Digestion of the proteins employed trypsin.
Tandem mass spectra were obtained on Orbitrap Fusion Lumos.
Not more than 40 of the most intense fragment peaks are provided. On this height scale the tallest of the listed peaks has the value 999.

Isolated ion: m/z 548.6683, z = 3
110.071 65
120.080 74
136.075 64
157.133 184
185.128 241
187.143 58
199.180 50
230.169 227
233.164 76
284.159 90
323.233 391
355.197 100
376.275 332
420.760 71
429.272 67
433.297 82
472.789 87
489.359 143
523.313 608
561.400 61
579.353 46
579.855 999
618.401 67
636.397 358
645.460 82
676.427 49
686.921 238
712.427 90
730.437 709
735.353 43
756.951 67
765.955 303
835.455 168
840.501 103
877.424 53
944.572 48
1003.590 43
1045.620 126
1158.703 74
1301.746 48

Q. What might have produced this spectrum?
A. IASTILTSPDLRK[+229.1629] [99%]

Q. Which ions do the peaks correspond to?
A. 157.133 = a(2) | 185.128 = b(2) | 230.169 = intact tag | 323.233 = y(3)++ | 355.197 = b(4)-H2O | 376.275 = y(1) | 420.760 = y(5)-NH3++ | 429.272 = y(5)++ | 472.789 = y(6)++ | 523.313 = y(7)++ | 579.855 = y(8)++ | 636.397 = y(9)++ | 645.460 = y(3) | 686.921 = y(10)++ | 730.437 = y(11)++ | 756.951 = y(12)-H2O++ | 765.955 = y(12)++ | 944.572 = y(6) | 1045.620 = y(7) | 1158.703 = y(8)

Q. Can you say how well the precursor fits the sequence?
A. The computed m/z is 548.6680; the error is therefore +0.6 ppm.